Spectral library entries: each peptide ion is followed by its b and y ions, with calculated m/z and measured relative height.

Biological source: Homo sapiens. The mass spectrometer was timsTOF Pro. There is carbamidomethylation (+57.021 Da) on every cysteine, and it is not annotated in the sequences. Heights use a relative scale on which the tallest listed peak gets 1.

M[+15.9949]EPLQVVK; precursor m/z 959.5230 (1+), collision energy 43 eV
- peak(345.250, 0.867) <y3>
- peak(473.308, 0.625) <y4>
- peak(487.222, 1.000) <b4>
- peak(615.281, 0.469) <b5>
- peak(714.349, 0.828) <b6>
- peak(813.417, 0.461) <b7>

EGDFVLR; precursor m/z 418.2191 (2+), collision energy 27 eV
- peak(288.203, 1.000) <y2>
- peak(387.271, 0.397) <y3>
- peak(534.340, 0.771) <y4>
- peak(649.367, 0.404) <y5>
- peak(706.388, 0.288) <y6>

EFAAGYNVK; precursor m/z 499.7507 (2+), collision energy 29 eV
- peak(360.224, 0.299) <y3>
- peak(523.287, 0.558) <y4>
- peak(580.309, 0.437) <y5>
- peak(651.346, 1.000) <y6>
- peak(722.383, 0.770) <y7>

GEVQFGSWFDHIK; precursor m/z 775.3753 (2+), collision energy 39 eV
- peak(260.197, 0.059) <y2>
- peak(397.256, 1.000) <y3>
- peak(414.198, 0.658) <b4>
- peak(512.283, 0.454) <y4>
- peak(561.267, 0.717) <b5>
- peak(618.288, 0.809) <b6>
- peak(659.351, 0.842) <y5>
- peak(705.320, 0.869) <b7>
- peak(845.430, 0.434) <y6>
- peak(932.462, 0.454) <y7>
- peak(989.484, 0.756) <y8>
- peak(1136.552, 0.704) <y9>
- peak(1264.611, 0.349) <y10>
- peak(1290.554, 0.303) <b11>
- peak(1363.679, 0.138) <y11>